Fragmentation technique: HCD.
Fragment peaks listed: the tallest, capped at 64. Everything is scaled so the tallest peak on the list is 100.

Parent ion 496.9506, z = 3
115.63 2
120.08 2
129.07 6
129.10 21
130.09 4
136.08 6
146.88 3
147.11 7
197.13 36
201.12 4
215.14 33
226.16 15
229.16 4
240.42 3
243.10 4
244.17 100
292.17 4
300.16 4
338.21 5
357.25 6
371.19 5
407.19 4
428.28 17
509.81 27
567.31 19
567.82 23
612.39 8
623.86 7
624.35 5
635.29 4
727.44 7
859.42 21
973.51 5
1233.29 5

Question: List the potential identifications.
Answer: EILN[Deamidated]YKDLAALPK
P(correct): 0.99

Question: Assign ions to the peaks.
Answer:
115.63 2 ?
120.08 2 ?
129.07 6 ?
129.10 21 y1-H2O+
130.09 4 y1-NH3+
136.08 6 immonium Y
146.88 3 ?
147.11 7 y1+
197.13 36 ?
201.12 4 ?
215.14 33 a2+
226.16 15 y2-H2O+
229.16 4 ?
240.42 3 ?
243.10 4 ?
244.17 100 y2+
292.17 4 internal-YK
300.16 4 internal-DLA
338.21 5 b3-H2O+
357.25 6 y3+
371.19 5 internal-DLAA
407.19 4 internal-N[Deamidated]YK
428.28 17 y4+
509.81 27 y9++
567.31 19 y10++
567.82 23 y10++ isotope
612.39 8 ?
623.86 7 y11++
624.35 5 ?
635.29 4 ?
727.44 7 y7+
859.42 21 b7-H2O+
973.51 5 b8-NH3+
1233.29 5 ?

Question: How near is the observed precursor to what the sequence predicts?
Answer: Taking 496.9485 as the calculated m/z, the error equals +4.3 ppm.

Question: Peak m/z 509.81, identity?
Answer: m/z 509.81 is assigned as y9++, that is, the last 9 residues (YKDLAALPK), charge 2+.